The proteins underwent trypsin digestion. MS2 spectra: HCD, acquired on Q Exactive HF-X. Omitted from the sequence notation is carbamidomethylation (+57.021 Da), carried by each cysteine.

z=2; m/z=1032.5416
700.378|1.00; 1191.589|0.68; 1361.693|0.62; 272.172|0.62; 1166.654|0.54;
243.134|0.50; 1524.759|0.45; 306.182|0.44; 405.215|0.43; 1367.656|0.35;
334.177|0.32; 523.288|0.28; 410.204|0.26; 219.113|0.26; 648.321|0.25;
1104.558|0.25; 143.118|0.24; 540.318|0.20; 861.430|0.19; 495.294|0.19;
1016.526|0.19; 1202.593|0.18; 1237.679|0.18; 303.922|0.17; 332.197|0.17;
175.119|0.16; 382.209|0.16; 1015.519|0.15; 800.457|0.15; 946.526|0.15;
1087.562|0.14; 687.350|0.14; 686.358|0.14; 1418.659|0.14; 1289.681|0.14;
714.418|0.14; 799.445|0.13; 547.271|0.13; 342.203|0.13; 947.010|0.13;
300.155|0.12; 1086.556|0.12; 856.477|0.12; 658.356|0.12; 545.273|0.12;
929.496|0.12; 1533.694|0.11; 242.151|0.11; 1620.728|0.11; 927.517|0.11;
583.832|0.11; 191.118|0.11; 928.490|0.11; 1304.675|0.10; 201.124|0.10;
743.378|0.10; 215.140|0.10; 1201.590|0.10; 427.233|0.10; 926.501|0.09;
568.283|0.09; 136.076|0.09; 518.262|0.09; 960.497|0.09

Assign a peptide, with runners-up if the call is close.
- AGLANLYGISGSVNVTGDEVK, very likely

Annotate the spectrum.
1191.59 y12 | 1361.69 y14 | 1524.76 y15 | 334.18 int. LYG | 523.29 b6-NH3 | 410.20 b5-NH3 | 648.32 y6 | 1104.56 b12 | 540.32 b6 | 861.43 y8 | 1087.56 b12-NH3 | 686.36 b7-NH3 | 547.27 y5 | 1086.56 b12-H2O | 242.15 b3 | 1304.68 y13 | 743.38 b8-NH3 | 427.23 b5 | 136.08 immonium Y
Another precursor seems to contribute: LEVTSDSEDASEVPEWLR/2 at m/z 1031.49, with 175.12 y1 | 243.13 b2 | 342.20 b3 | 700.38 y5 | 799.45 y6 | 928.49 y7 | 1015.52 y8 | 1201.59 y10